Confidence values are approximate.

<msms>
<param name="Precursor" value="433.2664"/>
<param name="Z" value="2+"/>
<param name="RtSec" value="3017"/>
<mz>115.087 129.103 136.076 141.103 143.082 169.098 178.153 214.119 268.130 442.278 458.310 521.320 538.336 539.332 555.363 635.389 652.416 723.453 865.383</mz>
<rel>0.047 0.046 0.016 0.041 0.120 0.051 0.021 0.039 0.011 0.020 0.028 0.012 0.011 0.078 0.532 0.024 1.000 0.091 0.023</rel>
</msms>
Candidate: AAAPPGLRL - 99%
Modifications: none
Molecular formula: C39H68N12O10
Theoretical neutral mass: 864.5181 Da
Precursor error: +0.1 ppm
Backbone bonds with an ion: 4 of 8
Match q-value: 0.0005
Species: Homo sapiens
Neutral mass: 864.518 Da
Peak assignments: 652.416 -> y6; 555.363 -> y5; 143.082 -> b2; 723.453 -> y7; 169.098 -> int. AP; 115.087 -> a2; 141.103 -> int. AP-CO; 214.119 -> b3; 458.310 -> y4; 635.389 -> y6-NH3; 521.320 -> int. PPGLR; 538.336 -> y5-NH3

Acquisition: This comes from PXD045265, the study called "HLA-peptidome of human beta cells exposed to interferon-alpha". Origin (species): Homo sapiens. Sample details: strain: ECN90 beta-cell line; material: pancreatic beta cells; treatment: interferon-alpha; fraction: even HPLC fractions pool. These peptides were analyzed without prior protease digestion. The mass spectrometer used for acquisition was Q Exactive HF.